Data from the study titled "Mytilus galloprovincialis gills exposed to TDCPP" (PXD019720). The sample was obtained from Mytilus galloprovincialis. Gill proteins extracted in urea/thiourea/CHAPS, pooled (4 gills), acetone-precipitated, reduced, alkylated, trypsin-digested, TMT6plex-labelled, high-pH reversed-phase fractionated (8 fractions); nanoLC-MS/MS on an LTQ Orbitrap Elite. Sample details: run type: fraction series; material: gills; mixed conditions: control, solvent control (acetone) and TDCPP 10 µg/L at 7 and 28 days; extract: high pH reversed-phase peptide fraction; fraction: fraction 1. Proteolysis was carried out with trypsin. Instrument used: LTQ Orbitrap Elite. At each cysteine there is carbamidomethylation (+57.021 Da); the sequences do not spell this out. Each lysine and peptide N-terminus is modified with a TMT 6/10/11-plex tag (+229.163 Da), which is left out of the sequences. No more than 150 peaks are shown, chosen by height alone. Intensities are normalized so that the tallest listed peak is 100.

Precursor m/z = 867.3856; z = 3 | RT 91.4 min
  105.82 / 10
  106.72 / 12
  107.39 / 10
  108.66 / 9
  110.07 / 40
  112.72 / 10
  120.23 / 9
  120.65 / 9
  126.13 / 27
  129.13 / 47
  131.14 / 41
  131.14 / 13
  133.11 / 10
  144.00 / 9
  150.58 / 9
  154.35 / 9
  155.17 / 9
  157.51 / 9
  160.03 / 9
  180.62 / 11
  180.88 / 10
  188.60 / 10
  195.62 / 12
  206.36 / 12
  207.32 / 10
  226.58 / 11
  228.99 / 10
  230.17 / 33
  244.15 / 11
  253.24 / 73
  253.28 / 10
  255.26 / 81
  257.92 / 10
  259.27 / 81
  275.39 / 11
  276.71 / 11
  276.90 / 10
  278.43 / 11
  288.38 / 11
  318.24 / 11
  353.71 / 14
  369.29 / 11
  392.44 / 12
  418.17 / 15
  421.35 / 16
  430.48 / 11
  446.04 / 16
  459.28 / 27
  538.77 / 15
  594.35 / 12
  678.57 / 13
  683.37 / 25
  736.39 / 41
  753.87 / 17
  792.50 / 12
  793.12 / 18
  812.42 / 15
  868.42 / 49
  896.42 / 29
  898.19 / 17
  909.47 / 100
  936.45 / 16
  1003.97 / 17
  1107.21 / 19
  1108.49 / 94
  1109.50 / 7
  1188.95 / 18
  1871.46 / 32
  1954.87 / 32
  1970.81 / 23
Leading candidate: AGTYNCPDHSDEDPEFCK
Confidence: probable, 90%
Other candidates: none
PTMs: only the fixed ones; Precursor error: -0.4 ppm; Matched intensity: 39%; Bonds covered: 7 of 17; Residues the ladder does not order: A1-T3, Y4-N5, P7-D8, H9-D13, F16-K18
Fragment ions: 683.37: y(3), 812.42: y(4), 909.47: y(5), 459.28: b(3), 736.39: b(5), 896.42: b(6), 1108.49: b(8), 868.42: a(6), 110.07: H immonium, 230.17: tag ion, 126.13: reporter, 129.13: reporter, 131.14: reporter, 131.14: reporter, 1109.50: b(8) isotope